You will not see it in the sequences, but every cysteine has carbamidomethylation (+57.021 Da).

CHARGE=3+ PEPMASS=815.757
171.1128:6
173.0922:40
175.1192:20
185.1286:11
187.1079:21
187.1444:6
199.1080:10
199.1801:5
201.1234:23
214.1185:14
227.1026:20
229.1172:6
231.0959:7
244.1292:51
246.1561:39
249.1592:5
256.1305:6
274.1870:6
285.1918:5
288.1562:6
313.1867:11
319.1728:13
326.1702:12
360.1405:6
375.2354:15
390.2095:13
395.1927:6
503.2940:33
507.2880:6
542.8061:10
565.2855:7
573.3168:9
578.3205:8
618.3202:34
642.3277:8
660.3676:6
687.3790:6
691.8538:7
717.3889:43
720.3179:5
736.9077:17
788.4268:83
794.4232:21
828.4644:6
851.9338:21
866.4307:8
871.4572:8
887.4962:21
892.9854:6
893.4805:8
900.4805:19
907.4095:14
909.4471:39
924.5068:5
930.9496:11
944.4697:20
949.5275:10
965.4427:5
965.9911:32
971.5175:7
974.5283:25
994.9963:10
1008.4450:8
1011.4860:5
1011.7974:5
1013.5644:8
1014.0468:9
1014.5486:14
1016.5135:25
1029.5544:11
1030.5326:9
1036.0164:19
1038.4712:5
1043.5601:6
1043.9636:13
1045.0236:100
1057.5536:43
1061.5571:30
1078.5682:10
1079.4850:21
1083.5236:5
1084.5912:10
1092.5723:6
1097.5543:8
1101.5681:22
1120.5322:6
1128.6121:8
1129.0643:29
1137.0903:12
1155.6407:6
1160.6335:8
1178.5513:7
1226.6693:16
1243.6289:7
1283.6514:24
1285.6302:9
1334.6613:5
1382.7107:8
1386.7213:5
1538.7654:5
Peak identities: 175.1192 -> y1 | 375.2354 -> y3 | 660.3676 -> y6 | 573.3168 -> y10^2+ | 687.3790 -> y12^2+ | 736.9077 -> y13^2+ | 794.4232 -> y14^2+ | 851.9338 -> y15^2+ | 909.4471 -> y16^2+ | 965.9911 -> y17^2+ | 1016.5135 -> y18^2+ | 1045.0236 -> y19^2+ | 1101.5681 -> y20^2+ | 1137.0903 -> y21^2+ | 173.0922 -> b2 | 244.1292 -> b3 | 1036.0164 -> b20^2+ | 1128.6121 -> y10-17 | 1538.7654 -> b15-17 | 313.1867 -> int. AALG
Possible sequences: {"TAALGTIDDDVVEVRTELGDVTR": "confident"}
Modified residues: none
Monoisotopic mass: 2444.2395 Da
Explained intensity: 32%
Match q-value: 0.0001

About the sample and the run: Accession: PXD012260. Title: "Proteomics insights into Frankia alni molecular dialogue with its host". Source organism: Frankia alni ACN14a. Sample conditions: strain: ACN14a. Enzyme used for proteolysis: trypsin. Instrument used: Q Exactive.